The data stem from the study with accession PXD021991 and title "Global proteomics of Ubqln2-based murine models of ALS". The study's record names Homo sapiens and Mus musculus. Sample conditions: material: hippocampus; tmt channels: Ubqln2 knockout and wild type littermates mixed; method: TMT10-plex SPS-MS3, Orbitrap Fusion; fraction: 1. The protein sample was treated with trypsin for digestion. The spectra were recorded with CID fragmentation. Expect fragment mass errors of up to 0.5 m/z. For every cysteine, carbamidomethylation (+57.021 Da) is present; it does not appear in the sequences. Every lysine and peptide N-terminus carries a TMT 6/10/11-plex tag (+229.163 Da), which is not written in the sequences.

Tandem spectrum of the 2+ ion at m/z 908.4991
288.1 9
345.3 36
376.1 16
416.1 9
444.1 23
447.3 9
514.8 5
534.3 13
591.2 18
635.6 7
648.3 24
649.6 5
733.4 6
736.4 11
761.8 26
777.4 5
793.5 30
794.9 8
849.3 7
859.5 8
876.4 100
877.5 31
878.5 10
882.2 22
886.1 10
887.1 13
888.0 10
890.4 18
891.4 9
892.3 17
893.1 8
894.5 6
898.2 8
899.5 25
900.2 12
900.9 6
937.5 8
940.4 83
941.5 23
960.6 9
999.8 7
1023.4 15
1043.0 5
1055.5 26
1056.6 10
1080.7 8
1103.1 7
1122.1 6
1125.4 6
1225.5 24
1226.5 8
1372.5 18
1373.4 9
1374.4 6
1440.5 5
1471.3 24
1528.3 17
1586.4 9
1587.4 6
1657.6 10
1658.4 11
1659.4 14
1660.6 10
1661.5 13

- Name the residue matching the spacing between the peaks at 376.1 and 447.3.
  Delta = 71.2; match: alanine (A) (residue mass 71.0).

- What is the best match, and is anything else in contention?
  DVFGLDFGTTSAK (very high, 99%)

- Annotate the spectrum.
  b1	345.3
y1	376.1
a2	416.1
b2	444.1
y2	447.3
y3	534.3
b3	591.2
y4	635.6
b4	648.3
a5	733.4
y5	736.4
y6	793.5
b6	876.4
b6 M+1	877.5
p-H2O++	899.5
p-NH3++	900.2
y7	940.4
y7 M+1	941.5
b7	1023.4
y8	1055.5
y8 M+1	1056.6
b8	1080.7
y10	1225.5
y10 M+1	1226.5
y11	1372.5
y11 M+1	1373.4
b12	1440.5